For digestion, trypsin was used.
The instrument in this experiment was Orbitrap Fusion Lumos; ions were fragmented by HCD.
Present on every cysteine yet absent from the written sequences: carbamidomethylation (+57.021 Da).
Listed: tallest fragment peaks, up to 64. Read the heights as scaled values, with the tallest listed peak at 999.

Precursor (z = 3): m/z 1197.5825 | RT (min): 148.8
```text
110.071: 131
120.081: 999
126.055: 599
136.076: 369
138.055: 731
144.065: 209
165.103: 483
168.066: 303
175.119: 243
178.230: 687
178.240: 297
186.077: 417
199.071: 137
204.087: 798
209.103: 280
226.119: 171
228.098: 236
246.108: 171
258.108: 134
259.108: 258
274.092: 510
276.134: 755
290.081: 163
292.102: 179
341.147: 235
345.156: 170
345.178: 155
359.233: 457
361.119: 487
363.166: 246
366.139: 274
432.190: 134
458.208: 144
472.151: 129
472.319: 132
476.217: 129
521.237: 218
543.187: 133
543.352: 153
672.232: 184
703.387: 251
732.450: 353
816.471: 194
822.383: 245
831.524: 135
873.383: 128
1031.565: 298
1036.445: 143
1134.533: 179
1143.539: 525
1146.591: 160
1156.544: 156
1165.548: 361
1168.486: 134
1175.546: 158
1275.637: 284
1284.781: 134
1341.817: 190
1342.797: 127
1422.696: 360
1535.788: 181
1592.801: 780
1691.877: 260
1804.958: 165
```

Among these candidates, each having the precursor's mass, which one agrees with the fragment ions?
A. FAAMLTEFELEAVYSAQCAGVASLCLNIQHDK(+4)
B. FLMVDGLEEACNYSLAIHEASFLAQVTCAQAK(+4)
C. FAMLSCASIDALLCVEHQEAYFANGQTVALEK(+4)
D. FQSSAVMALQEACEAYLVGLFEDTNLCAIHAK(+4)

D, namely FQSSAVMALQEACEAYLVGLFEDTNLCAIHAK(+4).

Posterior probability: 0.99
Peaks accounted for: 120.081 imm. F; 1592.801 y(14); 276.134 b(2); 361.119 internal EAC; 359.233 y(3); 136.076 imm. Y; 1422.696 y(12); 1031.565 y(9); 1275.637 y(11); 1691.877 y(15); 259.108 b(2)-17; 703.387 y(6); 363.166 b(3); 822.383 b(8); 228.098 internal SSA-18; 521.237 b(5); 816.471 y(7); 1535.788 y(13); 246.108 internal SSA; 345.156 b(3)-18; 1804.958 y(16); 1146.591 y(10); 1175.546 b(11)-17; 345.178 internal SSAV; 543.352 y(5); 432.190 b(4)-18; 472.319 y(4); 110.071 imm. H